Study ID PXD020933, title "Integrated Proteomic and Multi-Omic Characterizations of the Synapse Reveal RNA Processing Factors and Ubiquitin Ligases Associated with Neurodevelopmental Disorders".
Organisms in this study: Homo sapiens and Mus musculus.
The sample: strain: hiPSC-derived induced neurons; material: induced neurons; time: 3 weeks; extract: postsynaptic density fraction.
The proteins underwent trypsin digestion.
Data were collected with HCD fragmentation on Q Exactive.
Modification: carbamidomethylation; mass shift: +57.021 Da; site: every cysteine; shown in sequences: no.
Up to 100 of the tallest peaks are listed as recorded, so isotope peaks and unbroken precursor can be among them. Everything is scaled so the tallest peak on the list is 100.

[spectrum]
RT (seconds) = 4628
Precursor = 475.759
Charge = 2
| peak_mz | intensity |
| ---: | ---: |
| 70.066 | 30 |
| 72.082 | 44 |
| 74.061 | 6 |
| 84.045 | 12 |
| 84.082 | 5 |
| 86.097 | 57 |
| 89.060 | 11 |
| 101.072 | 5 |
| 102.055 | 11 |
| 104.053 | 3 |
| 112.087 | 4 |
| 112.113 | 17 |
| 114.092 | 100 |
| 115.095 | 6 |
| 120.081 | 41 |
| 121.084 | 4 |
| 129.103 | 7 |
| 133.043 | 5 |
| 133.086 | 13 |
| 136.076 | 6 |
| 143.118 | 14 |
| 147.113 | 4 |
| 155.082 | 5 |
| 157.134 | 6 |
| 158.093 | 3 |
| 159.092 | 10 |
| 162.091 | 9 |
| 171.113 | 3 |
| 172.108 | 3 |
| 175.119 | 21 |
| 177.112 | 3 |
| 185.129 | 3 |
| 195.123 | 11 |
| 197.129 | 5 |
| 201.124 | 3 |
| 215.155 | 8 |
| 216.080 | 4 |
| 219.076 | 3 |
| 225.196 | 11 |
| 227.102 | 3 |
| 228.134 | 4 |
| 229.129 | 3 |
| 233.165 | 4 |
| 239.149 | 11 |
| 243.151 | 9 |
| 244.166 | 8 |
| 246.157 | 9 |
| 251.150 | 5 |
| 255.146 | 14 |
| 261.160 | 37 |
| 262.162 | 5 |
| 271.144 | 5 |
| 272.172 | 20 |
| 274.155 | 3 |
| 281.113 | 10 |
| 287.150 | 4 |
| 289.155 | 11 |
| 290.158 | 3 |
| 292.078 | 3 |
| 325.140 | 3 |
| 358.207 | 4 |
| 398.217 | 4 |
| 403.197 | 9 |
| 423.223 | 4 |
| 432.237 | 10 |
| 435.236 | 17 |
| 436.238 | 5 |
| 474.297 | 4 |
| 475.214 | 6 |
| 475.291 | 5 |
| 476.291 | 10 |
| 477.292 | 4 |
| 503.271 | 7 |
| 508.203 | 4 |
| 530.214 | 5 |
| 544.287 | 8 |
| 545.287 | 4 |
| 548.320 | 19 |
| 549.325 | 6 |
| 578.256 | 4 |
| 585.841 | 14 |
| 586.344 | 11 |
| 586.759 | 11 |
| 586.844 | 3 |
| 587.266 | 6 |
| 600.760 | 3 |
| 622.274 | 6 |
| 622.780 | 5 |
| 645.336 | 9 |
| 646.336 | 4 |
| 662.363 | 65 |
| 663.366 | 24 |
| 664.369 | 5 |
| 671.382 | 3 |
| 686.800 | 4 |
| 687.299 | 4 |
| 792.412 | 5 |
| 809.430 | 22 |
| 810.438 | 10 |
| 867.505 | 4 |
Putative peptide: (fo)-IFNLYPR
Match confidence: 0.85
Elemental formula: C46H67N11O11; Backbone bonds with an ion: 6 of 6; Order not fixed by the main ion series: none
Assigned peaks: 70.066 imm. P | 86.097 imm. L/I | 112.087 imm. R-NH3 | 114.092 a(1)+ | 115.095 a(1)+ isotope | 120.081 imm. F | 121.084 imm. F isotope | 136.076 imm. Y | 158.093 y(1)-NH3+ | 175.119 y(1)+ | 228.134 NL internal | 255.146 y(2)-NH3+ | 261.160 a(2)+ | 262.162 a(2)+ isotope | 271.144 b(2)-H2O+ | 272.172 y(2)+ | 289.155 b(2)+ | 290.158 b(2)+ isotope | 403.197 b(3)+ | 435.236 y(3)+ | 436.238 y(3)+ isotope | 548.320 y(4)+ | 549.325 y(4)+ isotope | 645.336 y(5)-NH3+ | 646.336 y(5)-NH3+ isotope | 662.363 y(5)+ | 663.366 y(5)+ isotope | 664.369 y(5)+ 2nd isotope | 792.412 y(6)-NH3+ | 809.430 y(6)+ | 810.438 y(6)+ isotope